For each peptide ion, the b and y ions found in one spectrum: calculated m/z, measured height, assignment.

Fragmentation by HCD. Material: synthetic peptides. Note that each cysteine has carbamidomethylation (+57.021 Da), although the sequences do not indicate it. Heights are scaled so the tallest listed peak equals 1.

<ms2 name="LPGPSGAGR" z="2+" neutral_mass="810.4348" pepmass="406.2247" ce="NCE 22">
<mz>211.1441 268.1656 272.6455 301.1562 349.6826 360.1990 447.2310 544.2838 601.3052 698.3580</mz>
<rel_int>0.06 0.02 0.04 0.07 1.00 0.01 0.02 0.05 0.20 0.05</rel_int>
<assignment>"b2" "b3" "y6++" "y7++" "y8++" "y4" "y5" "y6" "y7" "y8"</assignment>
</ms2>

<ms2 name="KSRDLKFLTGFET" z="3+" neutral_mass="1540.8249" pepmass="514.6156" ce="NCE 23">
<mz>120.0655 244.1348 249.1081 364.7243 438.2585 487.2623 494.8005 545.3244 573.8351 647.3693 707.3723 711.8906</mz>
<rel_int>1.00 0.02 0.09 0.03 0.02 0.05 0.06 0.05 0.05 0.40 0.01 0.93</rel_int>
<assignment>"y1" "b4++" "y2" "b6++" "b7++" "b4" "b8++" "b9++" "b10++" "b11++" "y12++" "b12++"</assignment>
</ms2>

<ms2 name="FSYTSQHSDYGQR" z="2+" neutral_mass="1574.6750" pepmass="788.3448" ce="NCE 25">
<mz>523.2623 589.7629 671.2946 714.8105 725.3213 851.3682 862.3802 990.4388 1053.4272 1077.4708</mz>
<rel_int>1.00 0.50 0.75 0.50 0.75 0.25 1.00 0.25 0.50 0.50</rel_int>
<assignment>"y4" "y10++" "y11++" "y12++" "y6" "b7" "y7" "y8" "b9" "y9"</assignment>
</ms2>